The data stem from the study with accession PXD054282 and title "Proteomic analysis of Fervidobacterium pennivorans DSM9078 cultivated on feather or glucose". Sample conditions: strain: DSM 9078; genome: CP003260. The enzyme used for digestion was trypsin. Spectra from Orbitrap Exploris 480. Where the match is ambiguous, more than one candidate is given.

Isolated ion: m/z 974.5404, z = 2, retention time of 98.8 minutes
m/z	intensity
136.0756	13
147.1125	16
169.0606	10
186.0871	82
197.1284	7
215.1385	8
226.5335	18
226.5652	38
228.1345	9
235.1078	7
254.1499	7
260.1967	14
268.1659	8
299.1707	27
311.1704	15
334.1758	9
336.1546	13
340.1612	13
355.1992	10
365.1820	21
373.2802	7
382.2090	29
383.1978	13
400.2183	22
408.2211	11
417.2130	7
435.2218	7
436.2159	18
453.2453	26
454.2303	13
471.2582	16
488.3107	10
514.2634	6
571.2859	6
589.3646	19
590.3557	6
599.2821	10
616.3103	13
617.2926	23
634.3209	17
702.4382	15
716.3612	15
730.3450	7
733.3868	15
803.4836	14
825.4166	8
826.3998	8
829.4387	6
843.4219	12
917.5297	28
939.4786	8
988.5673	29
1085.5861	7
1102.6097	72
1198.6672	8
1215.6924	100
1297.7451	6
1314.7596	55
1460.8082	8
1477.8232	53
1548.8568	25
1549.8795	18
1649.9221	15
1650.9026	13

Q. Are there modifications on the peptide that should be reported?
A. No modification to report.

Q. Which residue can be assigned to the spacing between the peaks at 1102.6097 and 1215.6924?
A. The residue matching the gap of 113.0827 is leucine or isoleucine (L/I), residue mass 113.0841.

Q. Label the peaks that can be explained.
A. 147.1125 [y1 +K], 260.1967 [y2 +I], 373.2802 [y3 +I], 488.3107 [y4 +D], 702.4382 [y6 +LT], 803.4836 [y7 +T], 917.5297 [y8 +N], 988.5673 [y9 +A], 1102.6097 [y10 +N], 1215.6924 [y11 +L], 1314.7596 [y12 +V], 1477.8232 [y13 +Y], 1548.8568 [y14 +A], 1649.9221 [y15 +T], 186.0871 [b2 +AN], 299.1707 [b3 +L], 400.2183 [b4 +T], 471.2582 [b5 +A], 634.3209 [b6 +Y], 733.3868 [b7 +V], 1085.5861 [y10-NH3], 1198.6672 [y11-NH3], 1297.7451 [y12-NH3], 1460.8082 [y13-NH3], 169.0606 [b2-NH3], 382.2090 [b4-H2O], 453.2453 [b5-H2O], 454.2303 [b5-NH3], 616.3103 [b6-H2O], 617.2926 [b6-NH3], 716.3612 [b7-NH3], 829.4387 [b8-NH3], 197.1284 [int. LT-H2O], 215.1385 [int. LT], 228.1345 [int. NL], 235.1078 [int. AY], 334.1758 [int. AYV], 336.1546 [int. TAY], 435.2218 [int. TAYV], 136.0756 [imm. Y]

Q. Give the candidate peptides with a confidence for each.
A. {"ANLTAYVLNANTLTDIIK": "99%"}

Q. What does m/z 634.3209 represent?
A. The ion b6 gives the peak at m/z 634.3209; it corresponds to the first 6 residues (ANLTAY), charge 1+.

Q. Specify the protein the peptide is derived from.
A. ABC-type Fe3+-hydroxamate transport system, periplasmic component (Ferpe_0795, H9UBL8), residues 118 to 135.

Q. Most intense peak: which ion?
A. The peak at m/z 1215.6924 is the ion y11, which here means the last 11 residues (LNANTLTDIIK), charge 1+.